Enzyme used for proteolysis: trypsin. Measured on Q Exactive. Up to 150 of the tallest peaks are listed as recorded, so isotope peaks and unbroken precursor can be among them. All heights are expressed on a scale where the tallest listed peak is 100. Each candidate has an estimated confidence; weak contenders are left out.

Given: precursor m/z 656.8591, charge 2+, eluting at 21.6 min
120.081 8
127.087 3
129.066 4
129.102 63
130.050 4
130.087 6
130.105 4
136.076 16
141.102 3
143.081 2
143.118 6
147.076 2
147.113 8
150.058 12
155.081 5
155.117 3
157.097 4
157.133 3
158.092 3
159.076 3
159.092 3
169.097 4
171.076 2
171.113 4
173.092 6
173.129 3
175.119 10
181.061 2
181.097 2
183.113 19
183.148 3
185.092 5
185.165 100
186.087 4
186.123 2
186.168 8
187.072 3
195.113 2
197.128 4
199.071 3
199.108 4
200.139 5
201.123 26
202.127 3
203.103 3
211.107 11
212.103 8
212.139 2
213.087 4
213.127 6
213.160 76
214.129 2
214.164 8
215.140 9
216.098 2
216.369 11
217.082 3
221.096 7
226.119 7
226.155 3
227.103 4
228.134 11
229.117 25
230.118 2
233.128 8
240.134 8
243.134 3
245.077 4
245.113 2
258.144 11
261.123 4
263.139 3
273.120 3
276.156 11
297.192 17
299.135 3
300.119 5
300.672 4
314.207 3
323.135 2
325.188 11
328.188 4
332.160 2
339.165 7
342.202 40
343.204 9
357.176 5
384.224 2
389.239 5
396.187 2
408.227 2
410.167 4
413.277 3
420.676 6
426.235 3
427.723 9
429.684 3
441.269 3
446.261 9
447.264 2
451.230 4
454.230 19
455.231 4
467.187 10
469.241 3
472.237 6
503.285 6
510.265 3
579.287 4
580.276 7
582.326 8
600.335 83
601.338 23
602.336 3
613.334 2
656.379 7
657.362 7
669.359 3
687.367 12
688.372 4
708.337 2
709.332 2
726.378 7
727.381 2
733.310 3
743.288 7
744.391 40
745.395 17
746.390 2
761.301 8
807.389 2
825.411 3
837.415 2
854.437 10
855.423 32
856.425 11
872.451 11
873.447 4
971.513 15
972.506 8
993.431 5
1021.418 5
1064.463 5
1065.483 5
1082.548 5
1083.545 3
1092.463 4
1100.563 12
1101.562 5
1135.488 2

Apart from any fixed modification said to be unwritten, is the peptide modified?
No reportable modification.

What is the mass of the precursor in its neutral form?
Using (m/z − 1.00728) × 2, the mass is 1311.704 Da.

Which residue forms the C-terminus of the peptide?
Lysine (K).

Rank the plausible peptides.
#1 IVEVQGSPGGIEK (prob. 0.99)

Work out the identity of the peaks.
127.087	internal PG-28
129.102	y1-18
130.087	y1-17
130.105	y1-18+i
143.118	internal GI-28
147.113	y1
155.081	internal PG
157.097	internal SP-28
158.092	internal QG-28
171.113	internal GI
185.092	internal SP
185.165	a2
186.087	internal QG
186.168	a2+i
200.139	internal VQ-28
201.123	internal VE-28
202.127	internal VE-28+i
211.107	internal VE-18
212.103	internal PGG
213.160	b2
214.164	b2+i
215.140	internal IE-28
228.134	internal VQ
229.117	internal VE
243.134	internal IE
258.144	y2-18
273.120	internal QGS
276.156	y2
299.135	internal GSPG
300.672	y6^2
314.207	a3
325.188	internal PGGI
328.188	internal VEV
339.165	internal EVQ-18
342.202	b3
343.204	b3+i
357.176	internal EVQ
389.239	y3
413.277	a4
427.723	y9-18^2
441.269	b4
446.261	y4
447.264	y4+i
454.230	internal PGGIE
455.231	internal PGGIE+i
503.285	y5
582.326	y6-18
600.335	y6
601.338	y6+i
602.336	y6+2i
669.359	y7-18
687.367	y7
688.372	y7+i
726.378	y8-18
727.381	y8-18+i
744.391	y8
745.395	y8+i
854.437	y9-18
855.423	y9-17
856.425	y9-17+i
872.451	y9
873.447	y9+i
971.513	y10
1082.548	y11-18
1083.545	y11-18+i
1100.563	y11
1101.562	y11+i